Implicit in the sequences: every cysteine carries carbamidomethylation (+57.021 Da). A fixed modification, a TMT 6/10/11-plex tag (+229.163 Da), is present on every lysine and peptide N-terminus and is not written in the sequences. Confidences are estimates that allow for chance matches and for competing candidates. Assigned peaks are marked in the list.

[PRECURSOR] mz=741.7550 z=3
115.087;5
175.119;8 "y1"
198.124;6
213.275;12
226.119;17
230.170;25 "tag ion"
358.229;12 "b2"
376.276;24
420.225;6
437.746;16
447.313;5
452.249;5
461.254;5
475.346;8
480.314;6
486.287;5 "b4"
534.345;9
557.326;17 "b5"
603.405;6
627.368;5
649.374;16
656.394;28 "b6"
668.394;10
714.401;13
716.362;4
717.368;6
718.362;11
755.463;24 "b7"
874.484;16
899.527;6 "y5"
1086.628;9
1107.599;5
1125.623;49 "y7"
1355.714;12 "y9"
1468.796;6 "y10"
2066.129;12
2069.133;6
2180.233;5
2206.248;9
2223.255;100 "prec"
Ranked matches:
1. AGGAAVVITEPEHTKER [0.99]
Mods: only the fixed ones; Theoretical neutral mass: 2222.2425 Da; Explained intensity: 53%; Bond coverage: 9 of 16; From protein: Protein RCC2 (RCC2, Q9P258); Neutral mass: 2222.243 Da

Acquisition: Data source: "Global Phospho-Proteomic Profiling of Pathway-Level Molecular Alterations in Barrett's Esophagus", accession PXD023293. The sample comes from Homo sapiens. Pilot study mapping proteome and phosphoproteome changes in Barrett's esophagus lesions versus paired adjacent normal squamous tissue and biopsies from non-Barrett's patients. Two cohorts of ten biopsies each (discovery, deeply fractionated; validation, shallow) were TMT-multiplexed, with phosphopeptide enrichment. The sample: material: esophageal biopsy; multiplexed: Barrett's esophagus, paired adjacent normal and non-Barrett's control biopsies. Enzymatic digestion was performed using trypsin. Spectra from Q Exactive HF-X. The software merged each recognised isotope cluster into one peak at charge 1.